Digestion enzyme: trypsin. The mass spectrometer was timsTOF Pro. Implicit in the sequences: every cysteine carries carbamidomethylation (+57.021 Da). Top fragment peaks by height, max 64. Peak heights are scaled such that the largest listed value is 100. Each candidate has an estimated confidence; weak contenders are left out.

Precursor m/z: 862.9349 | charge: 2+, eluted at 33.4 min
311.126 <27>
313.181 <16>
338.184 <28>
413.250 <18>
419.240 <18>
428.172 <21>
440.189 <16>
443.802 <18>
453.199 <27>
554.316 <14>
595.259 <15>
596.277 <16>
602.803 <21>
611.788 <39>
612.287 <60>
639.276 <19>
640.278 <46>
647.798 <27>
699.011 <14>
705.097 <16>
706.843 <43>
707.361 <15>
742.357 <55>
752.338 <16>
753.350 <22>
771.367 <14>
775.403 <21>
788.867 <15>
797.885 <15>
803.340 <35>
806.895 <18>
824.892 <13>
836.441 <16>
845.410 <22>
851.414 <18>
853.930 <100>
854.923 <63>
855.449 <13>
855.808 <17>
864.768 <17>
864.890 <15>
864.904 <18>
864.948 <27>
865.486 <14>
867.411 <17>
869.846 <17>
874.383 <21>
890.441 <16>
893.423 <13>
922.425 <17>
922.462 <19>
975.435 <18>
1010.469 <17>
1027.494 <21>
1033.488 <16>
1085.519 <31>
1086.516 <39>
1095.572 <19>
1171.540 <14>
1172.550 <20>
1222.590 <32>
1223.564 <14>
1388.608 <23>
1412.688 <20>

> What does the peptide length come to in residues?
Its length is 15 residues.

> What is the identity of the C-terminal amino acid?
R, arginine.

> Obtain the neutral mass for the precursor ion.
1723.855 Da, i.e. (m/z − 1.00728) × 2.

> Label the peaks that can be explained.
419.240 -> y3+, 775.403 -> y6+, 890.441 -> y7+, 1027.494 -> y8+, 1171.540 -> y10+, 1412.688 -> y12+, 706.843 -> y12++, 742.357 -> y13++, 313.181 -> b3+, 554.316 -> b5+, 1010.469 -> y8-NH3+, 797.885 -> y14-NH3++, 853.930 -> precursor-H2O++

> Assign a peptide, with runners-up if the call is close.
LQAQLGSHDVQEMLR
Assignment confidence: very high
Could also be: none close
Apparently also in the isolation window: GCTALHYAVLADDYR (2+), giving 640.278 -> b6+, 803.340 -> b7+, 851.414 -> y7+, 874.383 -> b8+, 1085.519 -> y9+